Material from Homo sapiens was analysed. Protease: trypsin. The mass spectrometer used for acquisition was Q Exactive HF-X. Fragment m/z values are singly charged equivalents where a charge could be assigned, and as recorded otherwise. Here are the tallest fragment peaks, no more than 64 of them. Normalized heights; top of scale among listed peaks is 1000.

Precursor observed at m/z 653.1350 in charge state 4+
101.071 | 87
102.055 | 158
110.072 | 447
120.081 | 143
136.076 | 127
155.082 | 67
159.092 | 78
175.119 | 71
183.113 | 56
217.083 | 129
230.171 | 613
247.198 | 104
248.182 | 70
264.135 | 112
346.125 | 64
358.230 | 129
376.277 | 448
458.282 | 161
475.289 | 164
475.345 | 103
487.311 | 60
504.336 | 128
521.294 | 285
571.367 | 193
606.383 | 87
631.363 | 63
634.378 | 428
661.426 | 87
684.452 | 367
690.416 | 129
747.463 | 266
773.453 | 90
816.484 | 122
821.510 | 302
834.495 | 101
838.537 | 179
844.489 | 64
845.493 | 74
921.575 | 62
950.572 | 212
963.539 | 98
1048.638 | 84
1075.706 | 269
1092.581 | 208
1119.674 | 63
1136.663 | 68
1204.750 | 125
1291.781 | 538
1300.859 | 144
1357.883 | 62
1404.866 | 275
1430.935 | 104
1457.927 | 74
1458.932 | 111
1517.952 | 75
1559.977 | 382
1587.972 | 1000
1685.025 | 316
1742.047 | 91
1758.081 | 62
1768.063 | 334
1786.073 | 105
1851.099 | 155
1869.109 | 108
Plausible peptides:
#1 (+229.16)-QYIISEELISEGK(+229.16)WVK(+229.16), 99%
Monoisotopic mass: 2608.5085 Da
Explained intensity: 42%
Backbone bonds with an ion: 14 of 15
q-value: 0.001
Species: Homo sapiens
Measured neutral mass: 2608.511 Da
Order not fixed by the main ion series: G12-K13
Fragment ions: [(101.071, "imm(Q)"), (102.055, "imm(E)"), (136.076, "imm(Y)"), (159.092, "imm(W)"), (230.171, "whole tag"), (346.125, "internal SEE"), (358.230, "b1"), (376.277, "y1"), (475.345, "y2"), (521.294, "b2"), (606.383, "a3"), (631.363, "internal SEGK(+229.16)"), (634.378, "b3"), (661.426, "y3"), (747.463, "b4"), (816.484, "b5-H2O"), (834.495, "b5"), (963.539, "b6"), (1075.706, "y5"), (1092.581, "b7"), (1204.750, "y6"), (1291.781, "y7"), (1404.866, "y8"), (1517.952, "y9")]